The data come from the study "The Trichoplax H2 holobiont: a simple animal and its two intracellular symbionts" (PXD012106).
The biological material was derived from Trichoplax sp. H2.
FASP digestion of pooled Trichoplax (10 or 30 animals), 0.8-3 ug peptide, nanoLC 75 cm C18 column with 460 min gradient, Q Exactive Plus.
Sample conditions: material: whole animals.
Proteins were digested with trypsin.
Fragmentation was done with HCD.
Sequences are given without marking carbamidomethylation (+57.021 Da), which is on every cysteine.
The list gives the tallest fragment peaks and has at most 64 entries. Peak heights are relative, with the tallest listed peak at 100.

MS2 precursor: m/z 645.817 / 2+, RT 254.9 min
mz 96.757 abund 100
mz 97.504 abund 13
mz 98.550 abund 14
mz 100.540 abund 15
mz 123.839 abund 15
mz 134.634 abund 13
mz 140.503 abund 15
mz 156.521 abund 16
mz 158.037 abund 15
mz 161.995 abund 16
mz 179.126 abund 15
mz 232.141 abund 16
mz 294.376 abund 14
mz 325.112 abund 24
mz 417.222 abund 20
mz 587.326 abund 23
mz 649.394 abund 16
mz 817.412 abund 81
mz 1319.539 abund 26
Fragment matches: 232.141 y_2; 417.222 y_4; 587.326 y_6; 817.412 y_8
Rank 1: EGSSITEGIGQGR (good)
Elemental formula: C51H87N17O22
Calculated monoisotopic mass: 1289.6212 Da
Share of listed intensity explained: 30%
Bond coverage: 4 of 12
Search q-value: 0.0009
Protein match: Cysteine synthase 1 (TRIADDRAFT_50088, B3RT96)
Protein positions: 215-227
Neutral mass: 1289.619 Da
Order not fixed by the main ion series: E1-I5, T6-E7, G8-I9, G10-Q11, G12-R13